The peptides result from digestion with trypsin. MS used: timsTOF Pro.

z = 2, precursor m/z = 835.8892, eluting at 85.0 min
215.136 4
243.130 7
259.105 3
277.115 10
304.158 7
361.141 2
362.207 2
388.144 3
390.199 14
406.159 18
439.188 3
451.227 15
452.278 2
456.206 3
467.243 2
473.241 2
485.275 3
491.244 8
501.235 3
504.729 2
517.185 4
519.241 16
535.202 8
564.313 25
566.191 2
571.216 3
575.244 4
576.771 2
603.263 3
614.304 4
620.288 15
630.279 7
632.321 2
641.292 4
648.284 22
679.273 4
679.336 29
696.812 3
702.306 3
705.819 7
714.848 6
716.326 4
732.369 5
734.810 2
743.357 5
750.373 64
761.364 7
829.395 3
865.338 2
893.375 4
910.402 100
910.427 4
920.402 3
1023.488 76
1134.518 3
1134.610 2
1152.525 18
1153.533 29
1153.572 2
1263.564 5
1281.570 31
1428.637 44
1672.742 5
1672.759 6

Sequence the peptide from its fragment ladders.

The precursor is at m/z 835.8892, its charge is 2+, and its neutral mass is 1669.764 Da.

y ladder as read from the C-terminus, with water plus a proton (19.018) as the base:
y2 304.158: +285.140 = a gap, perhaps E + R, or V + W
y3 451.227: +147.069 = F
y4 564.313: +113.086 = L/I
y5 679.336: +115.023 = D
y6 750.373: +71.037 = A
y7 910.402: +160.029 = C(+57.02)
y8 1023.488: +113.086 = L/I
y9 1152.525: +129.037 = E
y10 1281.570: +129.045 = E
y11 1428.637: +147.067 = F
The last y ion falls 242.13 short of MH+, which corresponds to a gap, perhaps E + L/I, or K + N

For the b series, read from the N-terminus and start from a proton (1.007):
b2 243.130: +242.123 = a gap, perhaps E + L/I, or K + N
b3 390.199: +147.069 = F
b4 519.241: +129.042 = E
b5 648.284: +129.043 = E
b6 761.364: +113.080 = L/I

Sequence with mass gaps: [242.123 Da]FEELC[Carbamidomethyl]ADLF[285.140 Da]. I and L are not distinguished.

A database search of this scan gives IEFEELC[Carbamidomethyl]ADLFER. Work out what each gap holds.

242.123 Da is IE, whose residues add up to 242.127.
285.140 Da is ER, whose residues add up to 285.144.
Total: 1669.766 Da calculated, 1669.764 Da from the precursor.

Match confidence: very high
Peak identities:
215.136,a2+
243.130,b2+
259.105,internal EF-H2O
277.115,internal EF
304.158,y2+
362.207,a3+
390.199,b3+
406.159,internal EFE
451.227,y3+
491.244,a4+
501.235,b4-H2O+
519.241,b4+
535.202,internal EFEE
564.313,y4+
576.771,y9++
620.288,a5+
630.279,b5-H2O+
641.292,y10++
648.284,b5+
679.336,y5+
705.819,y11-H2O++
732.369,y6-H2O+
743.357,b6-H2O+
750.373,y6+
761.364,b6+
893.375,y7-NH3+
910.402,y7+
1023.488,y8+
1134.518,y9-H2O+
1152.525,y9+
1263.564,y10-H2O+
1281.570,y10+
1428.637,y11+